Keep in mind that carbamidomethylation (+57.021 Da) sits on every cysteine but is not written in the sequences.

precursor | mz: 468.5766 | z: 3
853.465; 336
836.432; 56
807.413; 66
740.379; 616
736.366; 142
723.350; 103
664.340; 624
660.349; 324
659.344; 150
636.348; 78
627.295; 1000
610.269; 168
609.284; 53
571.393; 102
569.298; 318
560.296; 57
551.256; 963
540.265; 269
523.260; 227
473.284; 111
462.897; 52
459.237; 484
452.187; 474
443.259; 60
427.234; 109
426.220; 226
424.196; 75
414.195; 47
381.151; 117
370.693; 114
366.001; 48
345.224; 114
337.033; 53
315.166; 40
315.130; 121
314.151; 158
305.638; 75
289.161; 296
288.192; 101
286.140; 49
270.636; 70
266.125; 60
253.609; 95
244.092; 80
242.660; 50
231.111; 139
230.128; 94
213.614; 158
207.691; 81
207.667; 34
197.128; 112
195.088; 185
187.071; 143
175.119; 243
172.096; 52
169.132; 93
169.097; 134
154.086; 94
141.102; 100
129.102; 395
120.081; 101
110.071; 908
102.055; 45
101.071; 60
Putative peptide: HGADAVLLSNHGGR
Posterior probability: 99%
Calculated monoisotopic mass: 1402.7066 Da
Matched intensity: 68%
Cleavages seen: 11 of 13
From protein: L-lactate dehydrogenase (RAM_10735, A0A9R0NU08)
Observed mass: 1402.708 Da
Residues whose order the peaks leave open: H1-G2
Fragment assignments:
immonium H 110.071
y1 175.119
internal AD 187.071
b2 195.088
y4++ 213.614
internal GAD 244.092
b3 266.125
y5++ 270.636
internal DAV 286.140
y3 289.161
y6-NH3++ 305.638
y6++ 314.151
internal GADA 315.130
internal LSN 315.166
y7++ 370.693
b4 381.151
a5 424.196
y4 426.220
y8++ 427.234
b5 452.187
parent-NH3+++ 462.897
a6 523.260
y5 540.265
b6 551.256
y6-H2O 609.284
y6-NH3 610.269
y6 627.295
a7 636.348
b7 664.340
y7-NH3 723.350
y7 740.379
y8-NH3 836.432
y8 853.465

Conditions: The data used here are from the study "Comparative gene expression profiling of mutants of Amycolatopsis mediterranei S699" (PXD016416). This sample is of Amycolatopsis mediterranei S699 origin. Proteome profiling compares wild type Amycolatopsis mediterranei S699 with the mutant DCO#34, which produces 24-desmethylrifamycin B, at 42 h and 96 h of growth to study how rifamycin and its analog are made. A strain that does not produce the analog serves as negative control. Conditions of this sample: material: cells. Protein cleavage by trypsin. What were the spectra measured on? Q Exactive.